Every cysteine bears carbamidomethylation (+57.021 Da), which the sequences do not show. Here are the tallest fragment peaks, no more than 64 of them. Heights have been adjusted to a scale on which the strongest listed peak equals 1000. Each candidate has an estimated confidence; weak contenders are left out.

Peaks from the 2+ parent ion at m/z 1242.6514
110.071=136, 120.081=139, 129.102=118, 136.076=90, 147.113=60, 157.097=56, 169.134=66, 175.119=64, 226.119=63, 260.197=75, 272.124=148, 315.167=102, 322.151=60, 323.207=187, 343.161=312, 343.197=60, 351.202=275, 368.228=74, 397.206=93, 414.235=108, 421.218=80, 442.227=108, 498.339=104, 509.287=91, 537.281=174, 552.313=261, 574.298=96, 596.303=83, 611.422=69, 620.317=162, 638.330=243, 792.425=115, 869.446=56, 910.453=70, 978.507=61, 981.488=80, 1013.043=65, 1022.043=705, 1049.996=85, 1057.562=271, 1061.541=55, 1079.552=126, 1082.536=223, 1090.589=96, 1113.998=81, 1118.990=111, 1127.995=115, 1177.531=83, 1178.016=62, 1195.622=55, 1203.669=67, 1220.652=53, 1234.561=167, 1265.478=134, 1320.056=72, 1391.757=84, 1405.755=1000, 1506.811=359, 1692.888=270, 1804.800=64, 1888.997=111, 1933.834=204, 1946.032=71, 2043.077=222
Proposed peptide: VN(deam)GVAPGPVWTPLITASFSEEAIK (95%)
Elemental formula: C115H178N26O35 | Calculated monoisotopic mass: 2483.2948 Da | Precursor mass error: -2.6 ppm | Backbone bonds with an ion: 14 of 23
Identified fragments:
110.071=136 <n/a>, 120.081=139 <immonium F>, 129.102=118 <y1-H2O>, 136.076=90 <n/a>, 147.113=60 <y1>, 157.097=56 <internal GV>, 169.134=66 <n/a>, 175.119=64 <n/a>, 226.119=63 <internal APG>, 260.197=75 <y2>, 272.124=148 <b3>, 315.167=102 <n/a>, 322.151=60 <n/a>, 323.207=187 <n/a>, 343.161=312 <internal N(deam)GVA>, 343.197=60 <n/a>, 351.202=275 <internal PGPV>, 368.228=74 <n/a>, 397.206=93 <n/a>, 414.235=108 <a5>, 421.218=80 <n/a>, 442.227=108 <b5>, 498.339=104 <n/a>, 509.287=91 <n/a>, 537.281=174 <internal PGPVW>, 552.313=261 <n/a>, 574.298=96 <n/a>, 596.303=83 <b7>, 611.422=69 <n/a>, 620.317=162 <n/a>, 638.330=243 <internal PGPVWT>, 792.425=115 <b9>, 869.446=56 <n/a>, 910.453=70 <y8>, 978.507=61 <b10>, 981.488=80 <y9>, 1013.043=65 <y19-H2O++>, 1022.043=705 <y19++>, 1049.996=85 <n/a>, 1057.562=271 <y20++>, 1061.541=55 <b11-H2O>, 1079.552=126 <b11>, 1082.536=223 <y10>, 1090.589=96 <n/a>, 1113.998=81 <n/a>, 1118.990=111 <n/a>, 1127.995=115 <n/a>, 1177.531=83 <n/a>, 1178.016=62 <n/a>, 1195.622=55 <y11>, 1203.669=67 <n/a>, 1220.652=53 <n/a>, 1234.561=167 <n/a>, 1265.478=134 <n/a>, 1320.056=72 <n/a>, 1391.757=84 <n/a>, 1405.755=1000 <y13>, 1506.811=359 <y14>, 1692.888=270 <y15>, 1804.800=64 <n/a>, 1888.997=111 <y17>, 1933.834=204 <n/a>, 1946.032=71 <y18>, 2043.077=222 <y19>

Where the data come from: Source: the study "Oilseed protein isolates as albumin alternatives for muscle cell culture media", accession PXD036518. Digested with trypsin. Mass spectrometer: Orbitrap Exploris 480. Fragmentation method: HCD.